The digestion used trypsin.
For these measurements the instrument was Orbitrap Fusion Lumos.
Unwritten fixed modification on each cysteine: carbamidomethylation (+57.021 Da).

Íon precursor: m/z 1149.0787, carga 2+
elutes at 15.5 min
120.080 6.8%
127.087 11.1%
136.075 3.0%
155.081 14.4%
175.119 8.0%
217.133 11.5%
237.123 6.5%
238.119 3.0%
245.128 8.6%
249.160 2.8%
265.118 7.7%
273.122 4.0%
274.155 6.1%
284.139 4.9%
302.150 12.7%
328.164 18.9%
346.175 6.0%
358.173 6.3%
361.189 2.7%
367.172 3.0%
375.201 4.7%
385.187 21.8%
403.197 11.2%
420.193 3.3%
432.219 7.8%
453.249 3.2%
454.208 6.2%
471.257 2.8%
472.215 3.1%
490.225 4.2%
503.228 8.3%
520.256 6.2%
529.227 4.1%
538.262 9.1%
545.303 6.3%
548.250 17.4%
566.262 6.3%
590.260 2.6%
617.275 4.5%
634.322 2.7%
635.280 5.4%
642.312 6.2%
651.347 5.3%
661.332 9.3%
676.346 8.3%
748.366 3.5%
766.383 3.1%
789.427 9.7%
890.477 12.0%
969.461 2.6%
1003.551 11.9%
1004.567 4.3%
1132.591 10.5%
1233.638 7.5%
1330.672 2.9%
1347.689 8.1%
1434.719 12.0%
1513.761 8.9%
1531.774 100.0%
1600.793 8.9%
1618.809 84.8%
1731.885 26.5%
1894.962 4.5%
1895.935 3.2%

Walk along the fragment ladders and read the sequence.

From precursor m/z 1149.0787 and charge 2+, the neutral mass comes to 2296.143 Da.

The y-ion series, read from the C-terminus, with a start of 19.018 (water plus a proton):
y1 175.119: +156.101 = R
y3 432.219: +257.100 = maybe A + W, or C(+57.02) + P, or E + Q; order not shown
y4 545.303: +113.084 = L/I
y5 676.346: +131.043 = M
y6 789.427: +113.081 = L/I
y7 890.477: +101.050 = T
y8 1003.551: +113.074 = L/I
y9 1132.591: +129.040 = E
y10 1233.638: +101.047 = T
y11 1347.689: +114.051 = N
y12 1434.719: +87.030 = S
y13 1531.774: +97.055 = P
y14 1618.809: +87.035 = S
y15 1731.885: +113.076 = L/I
y16 1894.962: +163.077 = Y
Step from the last y ion to MH+: 402.19 = residues not identified by this step

b series, read from the N-terminus, starting from a proton (1.007):
b2 155.081: +154.074 = maybe G + P; order not shown
b3 302.150: +147.069 = F
b4 403.197: +101.047 = T
b5 566.262: +163.065 = Y
b7 766.383: +200.121 = maybe L/I + S, or T + V; order not shown

From these steps alone: [154.074]FTYLSPSNTELTLML[257.100]R. Each L may be isoleucine.

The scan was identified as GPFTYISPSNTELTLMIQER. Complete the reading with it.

154.074: GP, 154.074 by calculation
257.100: QE, 257.101 by calculation
Whole peptide: calculated 2296.141 Da, measured 2296.143.

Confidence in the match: confident
Assigned peaks: [(120.080, "imm F"), (127.087, "a2"), (136.075, "imm Y"), (155.081, "b2"), (175.119, "y1"), (217.133, "internal PF-CO"), (237.123, "internal TY-CO"), (245.128, "internal PF"), (265.118, "internal TY"), (274.155, "a3"), (284.139, "b3-H2O"), (302.150, "b3"), (328.164, "internal PFT-H2O"), (346.175, "internal PFT"), (375.201, "a4"), (385.187, "b4-H2O"), (403.197, "b4"), (432.219, "y3"), (529.227, "internal PSNTE"), (538.262, "a5"), (545.303, "y4"), (548.250, "b5-H2O"), (566.262, "b5"), (642.312, "internal PSNTEL"), (661.332, "b6-H2O"), (676.346, "y5"), (748.366, "b7-H2O"), (766.383, "b7"), (789.427, "y6"), (890.477, "y7"), (1003.551, "y8"), (1132.591, "y9"), (1233.638, "y10"), (1330.672, "y11-NH3"), (1347.689, "y11"), (1434.719, "y12"), (1513.761, "y13-H2O"), (1531.774, "y13"), (1600.793, "y14-H2O"), (1618.809, "y14"), (1731.885, "y15"), (1894.962, "y16")]